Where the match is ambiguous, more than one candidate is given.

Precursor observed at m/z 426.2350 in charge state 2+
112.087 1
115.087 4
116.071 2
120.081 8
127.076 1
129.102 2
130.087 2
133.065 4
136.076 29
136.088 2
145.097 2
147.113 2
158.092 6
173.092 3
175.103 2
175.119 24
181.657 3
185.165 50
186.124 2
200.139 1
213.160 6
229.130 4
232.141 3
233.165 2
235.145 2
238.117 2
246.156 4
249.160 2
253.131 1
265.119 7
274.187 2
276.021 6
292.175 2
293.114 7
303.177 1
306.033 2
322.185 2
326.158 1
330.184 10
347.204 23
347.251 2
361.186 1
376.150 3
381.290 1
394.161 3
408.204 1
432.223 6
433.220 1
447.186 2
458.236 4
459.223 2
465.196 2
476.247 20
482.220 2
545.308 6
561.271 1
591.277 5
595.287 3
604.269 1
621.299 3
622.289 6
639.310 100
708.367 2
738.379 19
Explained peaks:
175.119  y1
246.156  y2
347.204  y3
476.247  y4
639.310  y5
738.379  y6
213.160  b2
158.092  y1-NH3
229.130  y2-NH3
458.236  y4-H2O
459.223  y4-NH3
621.299  y5-H2O
622.289  y5-NH3
185.165  a2
145.097  int(TA-CO)
173.092  int(TA)
265.119  int(YE-CO)
293.114  int(YE)
376.150  int(YET-H2O)
394.161  int(YET)
465.196  int(YETA)
112.087  immonium R-NH3
136.076  immonium Y
Match: LVYETAR
Assignment confidence: 99%
Mods: none
Chemical formula: C38H62N10O12
Monoisotopic mass: 850.4549 Da
Error: +0.7 ppm
Protein match: Conserved protein (Rv1322A, L7N6B1)
Location: 118-124
Species: Mycobacterium tuberculosis
Measured neutral mass: 850.455 Da
Order not shown by the fragments: none

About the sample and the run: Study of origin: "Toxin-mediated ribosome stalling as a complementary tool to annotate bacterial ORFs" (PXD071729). Organism of origin: Mycobacterium tuberculosis H37Rv. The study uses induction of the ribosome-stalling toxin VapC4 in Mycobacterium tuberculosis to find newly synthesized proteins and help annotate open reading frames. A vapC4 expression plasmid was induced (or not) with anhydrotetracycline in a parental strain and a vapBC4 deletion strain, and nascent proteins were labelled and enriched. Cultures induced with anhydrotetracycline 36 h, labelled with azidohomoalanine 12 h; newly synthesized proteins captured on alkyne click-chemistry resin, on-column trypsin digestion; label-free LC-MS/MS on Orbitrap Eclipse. The sample was digested using trypsin. MS/MS acquired on Orbitrap Eclipse.